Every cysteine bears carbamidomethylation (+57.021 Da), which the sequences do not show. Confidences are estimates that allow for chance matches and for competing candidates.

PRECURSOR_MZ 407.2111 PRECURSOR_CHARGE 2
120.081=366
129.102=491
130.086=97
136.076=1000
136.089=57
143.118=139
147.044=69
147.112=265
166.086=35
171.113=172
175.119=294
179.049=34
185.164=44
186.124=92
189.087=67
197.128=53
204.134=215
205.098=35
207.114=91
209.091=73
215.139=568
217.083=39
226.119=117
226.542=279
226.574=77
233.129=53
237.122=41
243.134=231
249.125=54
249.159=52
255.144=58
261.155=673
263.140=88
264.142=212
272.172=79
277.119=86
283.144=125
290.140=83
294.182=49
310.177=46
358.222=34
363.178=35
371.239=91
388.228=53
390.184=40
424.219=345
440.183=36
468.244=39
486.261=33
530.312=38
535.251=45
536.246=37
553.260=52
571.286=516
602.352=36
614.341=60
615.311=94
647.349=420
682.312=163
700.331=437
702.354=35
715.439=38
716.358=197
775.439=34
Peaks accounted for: {"Imm-F": 120.081, "y1-H2O": 129.102, "y1-NH3": 130.086, "Imm-Y": 136.076, "y1": 147.112, "y2-H2O": 186.124, "y2": 204.134, "a2": 215.139, "b2": 243.134, "int. EF-CO": 249.125, "y3": 261.155, "int. EF": 277.119, "y4": 424.219, "int. EFY": 440.183, "b4-H2O": 535.251, "b4": 553.260, "y5": 571.286, "y6": 700.331}
Leading candidate: IEFYGGK
Est. probability: 0.99
Mass error: +1.0 ppm; Share of listed intensity explained: 58%; Bonds covered: 6 of 6; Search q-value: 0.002; Protein: Type II/III secretion system secretin-like domain-containing protein (CBS1_05885, A0ABX5QSD1); Position in protein: 1298-1304; Taxon: Fervidobacterium changbaicum

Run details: Sample origin: Fervidobacterium changbaicum. Recorded for this sample: strain: CBS-1; genome: CP026721. Proteins were proteolysed with trypsin. Spectra from Orbitrap Exploris 480.